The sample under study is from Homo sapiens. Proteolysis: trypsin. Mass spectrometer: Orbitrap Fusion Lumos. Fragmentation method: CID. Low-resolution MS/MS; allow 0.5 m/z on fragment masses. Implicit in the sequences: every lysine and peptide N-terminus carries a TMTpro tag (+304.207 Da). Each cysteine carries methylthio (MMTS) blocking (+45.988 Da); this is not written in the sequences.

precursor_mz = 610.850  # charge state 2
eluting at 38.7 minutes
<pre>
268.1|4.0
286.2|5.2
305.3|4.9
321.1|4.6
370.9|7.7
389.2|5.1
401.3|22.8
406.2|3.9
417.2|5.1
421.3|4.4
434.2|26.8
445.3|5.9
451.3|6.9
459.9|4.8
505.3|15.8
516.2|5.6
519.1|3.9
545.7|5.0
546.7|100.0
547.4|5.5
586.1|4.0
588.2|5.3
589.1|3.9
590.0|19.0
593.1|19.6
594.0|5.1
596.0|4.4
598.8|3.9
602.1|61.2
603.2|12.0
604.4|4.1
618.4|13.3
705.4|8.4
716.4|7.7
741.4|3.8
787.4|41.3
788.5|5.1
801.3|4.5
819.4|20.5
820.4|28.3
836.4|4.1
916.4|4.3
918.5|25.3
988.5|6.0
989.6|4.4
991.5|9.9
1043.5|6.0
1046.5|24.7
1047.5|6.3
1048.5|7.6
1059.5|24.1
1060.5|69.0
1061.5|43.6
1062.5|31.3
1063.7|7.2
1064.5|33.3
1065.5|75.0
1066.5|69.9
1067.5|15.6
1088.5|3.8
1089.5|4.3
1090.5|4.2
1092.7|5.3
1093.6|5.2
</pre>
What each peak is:
602.1 → prec-H2O++
787.4 → y7+
434.2 → b1+
918.5 → b6+
1046.5 → b7+
819.4 → b5+
505.3 → b2+
618.4 → b3+
705.4 → b4+
716.4 → y6+
1047.5 → b7+ 13C
516.2 → y4+
286.2 → y2-NH3+
788.5 → y7+ 13C
406.2 → a1+
Potential peptides:
- EALSNVQR - confident, 99%
Molecular formula: C45[13C]7H90N14[15N]2O17
Species: Homo sapiens
Precursor neutral mass: 1219.685 Da
Order not shown by the fragments: none